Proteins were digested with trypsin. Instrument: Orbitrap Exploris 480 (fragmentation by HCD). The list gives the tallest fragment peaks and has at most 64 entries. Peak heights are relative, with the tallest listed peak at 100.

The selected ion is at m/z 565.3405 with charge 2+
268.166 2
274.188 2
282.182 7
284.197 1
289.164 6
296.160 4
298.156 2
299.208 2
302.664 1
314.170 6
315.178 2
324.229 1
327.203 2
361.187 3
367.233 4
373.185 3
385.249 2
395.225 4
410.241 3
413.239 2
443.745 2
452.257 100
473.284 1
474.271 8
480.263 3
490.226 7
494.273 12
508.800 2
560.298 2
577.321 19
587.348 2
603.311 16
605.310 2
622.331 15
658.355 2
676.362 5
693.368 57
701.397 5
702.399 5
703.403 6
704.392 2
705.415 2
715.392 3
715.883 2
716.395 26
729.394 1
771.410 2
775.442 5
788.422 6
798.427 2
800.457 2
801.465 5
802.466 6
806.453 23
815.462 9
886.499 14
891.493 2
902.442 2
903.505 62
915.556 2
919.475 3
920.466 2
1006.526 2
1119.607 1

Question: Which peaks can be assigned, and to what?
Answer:
* 274.188 = y2 +VR
* 494.273 = y4 +GY
* 622.331 = y5 +Q
* 693.368 = y6 +A
* 806.453 = y7 +L
* 903.505 = y8 +P
* 452.257 = y8^2
* 508.800 = y9^2 +L
* 324.229 = b3 +LLP
* 605.310 = y5-17
* 443.745 = y8-17^2
* 282.182 = PLA internal
* 410.241 = PLAQ internal

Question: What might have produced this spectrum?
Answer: LLPLAQGYVR [0.99]
Apparently also in the isolation window: ELAVLLEEGR/2 at m/z 564.82, with b3 314.170, y3 361.187, b4 413.239, y4 490.226, y5 603.311, y6 716.395, y7 815.462, y8 886.499